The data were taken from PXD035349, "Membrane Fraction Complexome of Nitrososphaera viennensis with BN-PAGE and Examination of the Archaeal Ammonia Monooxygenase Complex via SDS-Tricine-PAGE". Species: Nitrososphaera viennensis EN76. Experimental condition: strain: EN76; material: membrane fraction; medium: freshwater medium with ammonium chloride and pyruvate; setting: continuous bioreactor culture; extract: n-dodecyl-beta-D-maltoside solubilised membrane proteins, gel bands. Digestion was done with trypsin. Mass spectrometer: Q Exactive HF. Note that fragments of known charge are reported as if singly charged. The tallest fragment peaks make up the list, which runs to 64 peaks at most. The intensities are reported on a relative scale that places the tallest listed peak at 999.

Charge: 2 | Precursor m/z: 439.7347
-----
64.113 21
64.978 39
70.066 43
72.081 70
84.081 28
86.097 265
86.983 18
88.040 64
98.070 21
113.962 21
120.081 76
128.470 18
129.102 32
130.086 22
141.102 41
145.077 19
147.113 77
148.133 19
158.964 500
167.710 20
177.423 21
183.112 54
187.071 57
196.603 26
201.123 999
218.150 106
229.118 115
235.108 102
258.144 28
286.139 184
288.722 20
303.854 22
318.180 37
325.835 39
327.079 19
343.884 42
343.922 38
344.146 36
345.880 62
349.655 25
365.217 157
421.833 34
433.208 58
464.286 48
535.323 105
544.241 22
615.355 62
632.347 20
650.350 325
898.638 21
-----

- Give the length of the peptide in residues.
  8 residues in total.

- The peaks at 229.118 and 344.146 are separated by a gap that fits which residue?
  Here the gap is 115.028, a match for aspartate (D) with its residue mass of 115.027.

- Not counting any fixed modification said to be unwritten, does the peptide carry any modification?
  No reportable modification.

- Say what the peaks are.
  {"72.081": "imm(V)", "84.081": "imm(K-17)", "86.097": "imm(L/I)", "88.040": "a1", "120.081": "imm(F)", "129.102": "y1-18", "130.086": "y1-17", "147.113": "y1", "187.071": "int(DA)", "201.123": "a2", "218.150": "y2", "229.118": "b2", "286.139": "int(DAV)", "318.180": "int(AVF)", "344.146": "b3", "365.217": "y3", "433.208": "int(DAVF)", "464.286": "y4", "535.323": "y5", "650.350": "y6"}

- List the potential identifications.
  {"DLDAVFAK": 0.99}

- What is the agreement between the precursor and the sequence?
  Expected m/z 439.7345; deviation +0.4 ppm.

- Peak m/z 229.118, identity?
  The identity of the m/z 229.118 peak is b2: the first 2 residues (DL), charge 1+.

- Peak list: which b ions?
  b2 and b3.

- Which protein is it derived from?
  Large ribosomal subunit protein uL15 (rpl15p, A0A060HG71), residues 76 to 83.